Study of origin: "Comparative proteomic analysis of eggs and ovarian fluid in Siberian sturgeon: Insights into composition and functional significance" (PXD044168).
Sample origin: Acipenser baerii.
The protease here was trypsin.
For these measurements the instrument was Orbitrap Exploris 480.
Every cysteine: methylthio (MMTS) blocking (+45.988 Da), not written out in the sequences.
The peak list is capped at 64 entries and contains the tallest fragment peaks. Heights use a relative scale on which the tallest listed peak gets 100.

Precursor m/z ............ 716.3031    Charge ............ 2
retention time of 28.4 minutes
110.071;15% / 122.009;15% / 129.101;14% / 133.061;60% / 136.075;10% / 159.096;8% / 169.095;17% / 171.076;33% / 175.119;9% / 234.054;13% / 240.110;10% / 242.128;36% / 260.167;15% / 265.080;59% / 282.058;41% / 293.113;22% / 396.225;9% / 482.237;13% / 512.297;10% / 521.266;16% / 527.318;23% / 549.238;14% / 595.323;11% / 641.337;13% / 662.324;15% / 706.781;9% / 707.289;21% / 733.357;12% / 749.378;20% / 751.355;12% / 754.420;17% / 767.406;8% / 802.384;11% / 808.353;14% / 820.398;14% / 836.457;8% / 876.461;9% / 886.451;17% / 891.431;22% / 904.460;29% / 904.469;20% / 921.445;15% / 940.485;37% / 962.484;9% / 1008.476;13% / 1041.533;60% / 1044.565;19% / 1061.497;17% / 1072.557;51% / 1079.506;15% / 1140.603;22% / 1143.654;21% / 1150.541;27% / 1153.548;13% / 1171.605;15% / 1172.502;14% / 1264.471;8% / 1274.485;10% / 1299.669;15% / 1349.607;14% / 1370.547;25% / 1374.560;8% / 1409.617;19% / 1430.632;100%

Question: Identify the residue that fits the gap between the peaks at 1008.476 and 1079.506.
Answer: Delta = 71.030; match: alanine (A) (residue mass 71.037).

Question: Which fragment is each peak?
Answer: 133.06 y1 +N; 282.06 y2 +C; 1172.50 y11; 808.35 b8; 921.45 b9 +L; 1008.48 b10 +S; 1079.51 b11 +A; 1150.54 b12 +A; 171.08 b2-H2O; 1061.50 b11-H2O; 707.29 p-H2O(2+); 549.24 internal-PENHA; 662.32 internal-PENHAL; 110.07 imm H

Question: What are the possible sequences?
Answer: STAPENHALSAACN [99%]